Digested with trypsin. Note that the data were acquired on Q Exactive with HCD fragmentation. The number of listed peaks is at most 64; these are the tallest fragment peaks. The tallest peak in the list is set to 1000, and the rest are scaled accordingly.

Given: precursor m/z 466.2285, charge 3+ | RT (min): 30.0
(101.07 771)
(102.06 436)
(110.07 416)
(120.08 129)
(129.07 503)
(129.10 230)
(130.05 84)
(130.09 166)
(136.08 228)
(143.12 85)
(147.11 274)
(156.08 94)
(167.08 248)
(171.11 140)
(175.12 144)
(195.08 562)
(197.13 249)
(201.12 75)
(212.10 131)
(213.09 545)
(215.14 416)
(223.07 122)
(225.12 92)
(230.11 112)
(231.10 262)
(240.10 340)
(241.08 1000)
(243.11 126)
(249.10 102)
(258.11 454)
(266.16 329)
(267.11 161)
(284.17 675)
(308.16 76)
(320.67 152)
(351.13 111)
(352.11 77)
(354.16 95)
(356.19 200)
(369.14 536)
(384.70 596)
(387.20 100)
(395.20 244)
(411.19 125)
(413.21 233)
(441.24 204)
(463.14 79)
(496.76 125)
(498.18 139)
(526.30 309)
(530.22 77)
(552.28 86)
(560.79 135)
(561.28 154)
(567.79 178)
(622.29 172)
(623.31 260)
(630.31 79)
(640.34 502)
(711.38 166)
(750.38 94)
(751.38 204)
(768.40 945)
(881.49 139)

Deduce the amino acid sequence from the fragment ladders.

Precursor m/z 466.2285 at 3+ works out to 1395.664 Da neutral mass.

y ladder from the C-terminus, baseline water + proton = 19.018:
y1 147.11: +128.09 = K
y2 284.17: +137.06 = H
y3 413.21: +129.04 = E
y4 526.30: +113.09 = L/I
y5 640.34: +114.04 = N
y6 711.38: +71.04 = A
y7 768.40: +57.02 = G
y8 881.49: +113.09 = L/I
Between the last y ion and the whole peptide (MH+): 515.18 = a gap of unknown composition

From these steps alone: {515.18}LGANLEHK. Any L could be I.

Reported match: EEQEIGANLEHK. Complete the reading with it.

Gap 515.18 -> EEQE (515.186)
Peptide mass: 1395.663 Da (calculated).

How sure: very strong, 98%
Fragment ions: Imm-Q = 101.07 | a1 = 102.06 | Imm-H = 110.07 | int(GA) = 129.07 | y1-H2O = 129.10 | y1-NH3 = 130.09 | int(IG-CO) = 143.12 | y1 = 147.11 | int(IG) = 171.11 | int(EQ-CO) = 230.11 | a2 = 231.10 | int(EQ-H2O) = 240.10 | b2-H2O = 241.08 | int(GAN) = 243.11 | int(EH-H2O) = 249.10 | int(EQ) = 258.11 | y2-H2O = 266.16 | int(EH) = 267.11 | y2 = 284.17 | y5²⁺ = 320.67 | y6²⁺ = 356.19 | b3-H2O = 369.14 | y7²⁺ = 384.70 | y3-H2O = 395.20 | y3 = 413.21 | y8²⁺ = 441.24 | y9-H2O²⁺ = 496.76 | b4-H2O = 498.18 | y4 = 526.30 | y10-H2O²⁺ = 560.79 | y10-NH3²⁺ = 561.28 | y5-NH3 = 623.31 | y5 = 640.34 | y6 = 711.38 | y7-H2O = 750.38 | y7-NH3 = 751.38 | y7 = 768.40 | y8 = 881.49